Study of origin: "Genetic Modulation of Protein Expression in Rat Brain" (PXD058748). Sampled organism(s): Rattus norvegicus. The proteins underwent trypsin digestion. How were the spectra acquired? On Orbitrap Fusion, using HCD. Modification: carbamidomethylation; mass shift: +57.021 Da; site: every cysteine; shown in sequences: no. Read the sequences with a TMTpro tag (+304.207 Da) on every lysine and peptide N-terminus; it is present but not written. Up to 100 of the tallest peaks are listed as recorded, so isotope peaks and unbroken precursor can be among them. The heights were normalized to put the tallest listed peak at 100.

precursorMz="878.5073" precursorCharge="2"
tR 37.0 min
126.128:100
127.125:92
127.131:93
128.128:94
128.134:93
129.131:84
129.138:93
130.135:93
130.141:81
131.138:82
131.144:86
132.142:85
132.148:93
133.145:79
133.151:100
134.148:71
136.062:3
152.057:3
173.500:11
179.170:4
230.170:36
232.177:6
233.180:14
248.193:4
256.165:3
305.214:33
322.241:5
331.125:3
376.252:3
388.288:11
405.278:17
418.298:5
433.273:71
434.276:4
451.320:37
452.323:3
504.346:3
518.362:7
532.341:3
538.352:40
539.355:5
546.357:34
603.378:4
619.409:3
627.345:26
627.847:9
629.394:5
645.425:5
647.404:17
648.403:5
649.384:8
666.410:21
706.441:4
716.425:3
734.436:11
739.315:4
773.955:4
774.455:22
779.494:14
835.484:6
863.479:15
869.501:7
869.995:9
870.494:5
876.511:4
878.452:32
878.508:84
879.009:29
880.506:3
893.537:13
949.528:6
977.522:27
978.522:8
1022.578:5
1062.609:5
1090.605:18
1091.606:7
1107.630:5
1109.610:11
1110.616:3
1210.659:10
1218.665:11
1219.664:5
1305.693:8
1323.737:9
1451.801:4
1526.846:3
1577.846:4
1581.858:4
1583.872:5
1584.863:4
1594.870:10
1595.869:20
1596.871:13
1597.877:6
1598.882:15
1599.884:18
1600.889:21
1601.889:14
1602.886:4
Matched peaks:
m/z 451.320: y_1
m/z 538.352: y_2
m/z 666.410: y_3
m/z 779.494: y_4
m/z 893.537: y_5
m/z 1022.578: y_6
m/z 1109.610: y_7
m/z 1210.659: y_8
m/z 1323.737: y_9
m/z 433.273: b_1
m/z 546.357: b_2
m/z 647.404: b_3
m/z 734.436: b_4
m/z 863.479: b_5
m/z 977.522: b_6
m/z 1090.605: b_7
m/z 1218.665: b_8
m/z 1305.693: b_9
m/z 648.403: y_3-H2O
m/z 649.384: y_3-NH3
m/z 876.511: y_5-NH3
m/z 629.394: b_3-H2O
m/z 716.425: b_4-H2O
m/z 405.278: a_1
m/z 518.362: a_2
m/z 619.409: a_3
m/z 706.441: a_4
m/z 835.484: a_5
m/z 949.528: a_6
m/z 1062.609: a_7
m/z 869.501: p-H2O++
m/z 869.995: p-NH3++
m/z 878.508: p++
m/z 331.125: internal SEN
m/z 305.214: intact tag
m/z 126.128: reporter
m/z 127.125: reporter
m/z 127.131: reporter
m/z 128.128: reporter
m/z 128.134: reporter
m/z 129.131: reporter
m/z 129.138: reporter
m/z 130.135: reporter
m/z 130.141: reporter
m/z 131.138: reporter
m/z 131.144: reporter
m/z 132.142: reporter
m/z 132.148: reporter
m/z 133.145: reporter
m/z 133.151: reporter
m/z 134.148: reporter
m/z 434.276: b_1 iso1
m/z 452.323: y_1 iso1
m/z 539.355: y_2 iso1
m/z 870.494: p-NH3++ iso1
m/z 879.009: p++ iso1
m/z 978.522: b_6 iso1
m/z 1091.606: b_7 iso1
m/z 1110.616: y_7 iso1
m/z 1219.664: b_8 iso1
Call: QLTSENLQSK
Confidence in the match: 99%
Chemical formula: C63[13C]14H132N16[15N]4O25; Calculated monoisotopic mass: 1755.0024 Da; Matched intensity: 85%; Backbone bonds with an ion: 9 of 9; From protein: Electron transfer flavoprotein-ubiquinone oxidoreductase, mitochondrial (Etfdh, Q6UPE1); Location: 416-425; Organism: Rattus norvegicus